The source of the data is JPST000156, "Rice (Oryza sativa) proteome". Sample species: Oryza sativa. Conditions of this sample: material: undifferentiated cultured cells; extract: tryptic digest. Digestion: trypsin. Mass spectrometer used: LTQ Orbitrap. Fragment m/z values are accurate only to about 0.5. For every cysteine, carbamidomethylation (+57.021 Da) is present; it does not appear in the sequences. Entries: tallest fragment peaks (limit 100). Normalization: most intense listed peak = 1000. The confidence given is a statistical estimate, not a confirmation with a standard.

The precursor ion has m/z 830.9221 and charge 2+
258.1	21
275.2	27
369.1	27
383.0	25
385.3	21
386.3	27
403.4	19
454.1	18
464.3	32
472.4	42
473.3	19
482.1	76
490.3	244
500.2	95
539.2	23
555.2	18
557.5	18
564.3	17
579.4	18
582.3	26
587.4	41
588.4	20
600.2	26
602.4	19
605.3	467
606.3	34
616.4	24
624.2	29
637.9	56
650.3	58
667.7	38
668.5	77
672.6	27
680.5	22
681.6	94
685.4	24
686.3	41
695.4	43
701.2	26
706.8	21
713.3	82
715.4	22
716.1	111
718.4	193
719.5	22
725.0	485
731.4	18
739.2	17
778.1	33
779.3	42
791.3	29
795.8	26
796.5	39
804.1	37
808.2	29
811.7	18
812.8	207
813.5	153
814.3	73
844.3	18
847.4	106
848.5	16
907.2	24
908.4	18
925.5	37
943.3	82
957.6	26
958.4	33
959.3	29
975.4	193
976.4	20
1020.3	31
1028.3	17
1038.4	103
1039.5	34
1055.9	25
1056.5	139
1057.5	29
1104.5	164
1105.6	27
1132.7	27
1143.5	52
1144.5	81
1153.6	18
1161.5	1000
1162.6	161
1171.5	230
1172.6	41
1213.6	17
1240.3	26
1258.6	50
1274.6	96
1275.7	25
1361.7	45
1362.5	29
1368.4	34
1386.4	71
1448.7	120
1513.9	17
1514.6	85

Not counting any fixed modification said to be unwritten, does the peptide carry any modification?
Modifications to report: none.

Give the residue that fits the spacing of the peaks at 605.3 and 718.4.
The gap equals 113.1 and corresponds to leucine or isoleucine (L/I), which has a residue mass of 113.1.

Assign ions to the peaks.
275.2 = y2; 490.3 = y4; 605.3 = y5; 718.4 = y6; 847.4 = y7; 975.4 = y8; 1104.5 = y9; 1161.5 = y10; 1274.6 = y11; 637.9 = y11++; 1361.7 = y12; 681.6 = y12++; 1448.7 = y13; 725.0 = y13++; 500.2 = b5; 686.3 = b7; 814.3 = b8; 943.3 = b9; 1056.5 = b10; 1171.5 = b11; 1258.6 = b12; 1514.6 = b14; 258.1 = y2-NH3; 701.2 = y6-NH3; 958.4 = y8-NH3; 1144.5 = y10-NH3; 716.1 = y13-H2O++; 369.1 = b4-H2O; 539.2 = b6-H2O; 796.5 = b8-H2O; 925.5 = b9-H2O; 1038.4 = b10-H2O; 1153.6 = b11-H2O; 606.3 = y5 iso1; 719.5 = y6 iso1; 848.5 = y7 iso1; 976.4 = y8 iso1; 1057.5 = b10 iso1; 1105.6 = y9 iso1; 1162.6 = y10 iso1; 1172.6 = b11 iso1; 1275.7 = y11 iso1; 1362.5 = y12 iso1

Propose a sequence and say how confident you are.
LVSSIGEQEIDSQQK (confidence 0.99)

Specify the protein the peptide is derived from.
Auxin transport protein BIG (Os09g0247700, B9G2A8), residues 3422 to 3436 (other genes whose proteins hold it: 1).

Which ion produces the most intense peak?
The identity of the m/z 1161.5 peak is y10: the last 10 residues (GEQEIDSQQK), charge 1+.

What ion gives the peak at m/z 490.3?
Identity of m/z 490.3: y4 - the last 4 residues (SQQK), charge 1+.

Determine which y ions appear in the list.
y2, y4, y5, y6, y7, y8, y9, y10, y11, y12 and y13.